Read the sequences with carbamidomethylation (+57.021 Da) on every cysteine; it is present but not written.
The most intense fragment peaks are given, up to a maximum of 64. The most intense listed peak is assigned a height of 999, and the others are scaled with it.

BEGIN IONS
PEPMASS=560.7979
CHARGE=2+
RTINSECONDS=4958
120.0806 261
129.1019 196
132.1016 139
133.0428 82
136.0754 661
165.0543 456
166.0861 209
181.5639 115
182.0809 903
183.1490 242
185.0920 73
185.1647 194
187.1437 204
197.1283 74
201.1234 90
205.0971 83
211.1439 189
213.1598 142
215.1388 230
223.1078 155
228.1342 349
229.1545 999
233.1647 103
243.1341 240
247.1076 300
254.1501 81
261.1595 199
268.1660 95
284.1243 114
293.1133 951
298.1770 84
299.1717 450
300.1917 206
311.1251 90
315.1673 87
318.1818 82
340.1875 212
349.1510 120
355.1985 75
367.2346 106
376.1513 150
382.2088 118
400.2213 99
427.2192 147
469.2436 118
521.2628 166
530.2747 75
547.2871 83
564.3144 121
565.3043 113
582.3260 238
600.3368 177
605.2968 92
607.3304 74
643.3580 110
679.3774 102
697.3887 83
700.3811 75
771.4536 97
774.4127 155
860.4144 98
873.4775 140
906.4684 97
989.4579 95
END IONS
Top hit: LNALTSPIEY
Match confidence: confident
Modified residues: none
Mass error: +0.1 ppm
Explained intensity: 38%
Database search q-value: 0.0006
Source protein: Triple functional domain protein (TRIO, O75962)
Taxon: Homo sapiens
Marked peaks: [(293.11, "y(2)-18"), (182.08, "y(1)"), (136.08, "immonium Y"), (299.17, "b(3)"), (228.13, "b(2)"), (582.33, "b(6)-18"), (340.19, "internal PIE"), (600.34, "b(6)"), (521.26, "y(4)"), (427.22, "internal SPIE"), (679.38, "b(7)-18"), (400.22, "internal NALT"), (311.13, "y(2)"), (298.18, "internal SPI"), (697.39, "b(7)")]

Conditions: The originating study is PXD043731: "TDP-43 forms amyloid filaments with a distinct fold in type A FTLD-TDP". Sampled organism(s): Homo sapiens. Proteolysis: chymotrypsin. Instrument = Orbitrap Eclipse; fragmentation = HCD.